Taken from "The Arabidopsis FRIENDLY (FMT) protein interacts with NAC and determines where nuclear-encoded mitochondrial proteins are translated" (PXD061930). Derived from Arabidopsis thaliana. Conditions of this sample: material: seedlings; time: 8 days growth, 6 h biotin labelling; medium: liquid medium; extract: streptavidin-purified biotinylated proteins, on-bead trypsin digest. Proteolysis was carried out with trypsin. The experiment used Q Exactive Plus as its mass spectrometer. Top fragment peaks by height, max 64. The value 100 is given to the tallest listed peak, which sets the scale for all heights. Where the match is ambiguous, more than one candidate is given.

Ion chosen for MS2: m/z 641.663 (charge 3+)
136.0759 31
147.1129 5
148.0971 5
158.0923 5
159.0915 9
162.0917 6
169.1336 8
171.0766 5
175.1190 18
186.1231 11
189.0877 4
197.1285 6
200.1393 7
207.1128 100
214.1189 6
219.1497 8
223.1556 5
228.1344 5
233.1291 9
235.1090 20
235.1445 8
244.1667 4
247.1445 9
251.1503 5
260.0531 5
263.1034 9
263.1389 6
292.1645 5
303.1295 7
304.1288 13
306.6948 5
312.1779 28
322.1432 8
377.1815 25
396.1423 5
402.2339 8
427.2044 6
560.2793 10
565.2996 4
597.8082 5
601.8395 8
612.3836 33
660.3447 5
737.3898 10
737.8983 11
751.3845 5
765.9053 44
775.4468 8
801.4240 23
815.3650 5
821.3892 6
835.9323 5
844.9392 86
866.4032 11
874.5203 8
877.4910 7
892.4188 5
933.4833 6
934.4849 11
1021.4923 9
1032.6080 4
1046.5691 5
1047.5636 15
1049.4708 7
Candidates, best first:
1. SFSAGGVDRGDVYPVQLR (0.99)
PTMs: none | Formula: C84H131N25O27 | Theoretical neutral mass: 1921.9646 Da | Matched intensity: 63% | Bond coverage: 10 of 17 | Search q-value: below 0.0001 | Observed mass: 1921.967 Da | Stretches of unproven order: S1-F2, G6-D8, G10-D11, P14-L17
Fragment annotation: {"136.0759": "imm. Y", "158.0923": "y1-NH3", "169.1336": "int PV-CO", "175.1190": "y1", "197.1285": "int PV", "200.1393": "int VQ-CO", "207.1128": "a2", "214.1189": "int GGV", "228.1344": "int VQ", "235.1090": "b2", "235.1445": "int VY-CO", "263.1389": "int VY", "304.1288": "b3-H2O", "306.6948": "y5++", "322.1432": "b3", "601.8395": "y10++", "612.3836": "y5", "737.3898": "y13++", "737.8983": "y13++ M+1", "765.9053": "y14++", "775.4468": "y6", "801.4240": "y15++", "835.9323": "y16-H2O++", "844.9392": "y16++", "874.5203": "y7", "1046.5691": "y9", "1049.4708": "b11"}